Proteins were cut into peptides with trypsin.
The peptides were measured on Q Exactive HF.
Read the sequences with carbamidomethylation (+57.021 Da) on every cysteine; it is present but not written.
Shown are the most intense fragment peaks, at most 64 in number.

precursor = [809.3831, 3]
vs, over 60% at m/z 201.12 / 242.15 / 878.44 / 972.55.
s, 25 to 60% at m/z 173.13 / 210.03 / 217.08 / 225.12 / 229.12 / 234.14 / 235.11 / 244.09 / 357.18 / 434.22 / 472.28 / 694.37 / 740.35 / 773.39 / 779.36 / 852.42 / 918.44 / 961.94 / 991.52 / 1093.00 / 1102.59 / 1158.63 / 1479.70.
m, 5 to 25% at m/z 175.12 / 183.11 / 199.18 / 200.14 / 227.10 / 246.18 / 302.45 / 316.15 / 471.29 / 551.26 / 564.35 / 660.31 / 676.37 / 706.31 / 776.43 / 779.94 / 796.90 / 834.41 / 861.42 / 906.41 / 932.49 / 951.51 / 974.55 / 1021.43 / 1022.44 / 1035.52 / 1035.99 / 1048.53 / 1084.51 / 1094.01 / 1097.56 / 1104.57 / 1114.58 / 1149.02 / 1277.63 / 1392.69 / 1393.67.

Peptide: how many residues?
20 residues long.

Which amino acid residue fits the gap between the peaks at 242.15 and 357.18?
Taking the difference yields 115.03, in agreement with aspartate (D), residue mass 115.03.

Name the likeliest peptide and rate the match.
LQDFSDQLSDYYEKFIAESK
Match probability: 99%
Competing matches: none

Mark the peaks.
234.14	y2
434.22	y4
694.37	y6
951.51	y8
1114.58	y9
1277.63	y10
1479.70	y12
740.35	y12^2
796.90	y13^2
918.44	y15^2
961.94	y16^2
1093.00	y18^2
242.15	b2
357.18	b3
706.31	b6
676.37	y6-H2O
1097.56	y9-NH3
852.42	y14-NH3^2
225.12	b2-NH3
173.13	int. LS-CO
183.11	int. LS-H2O
201.12	int. LS
217.08	int. ES
235.11	int. FS
244.09	int. QD
316.15	int. LSD

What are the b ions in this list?
b2, b3 and b6.

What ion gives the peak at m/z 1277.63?
m/z 1277.63 is labelled y10, which refers to the last 10 residues (YYEKFIAESK), charge 1+.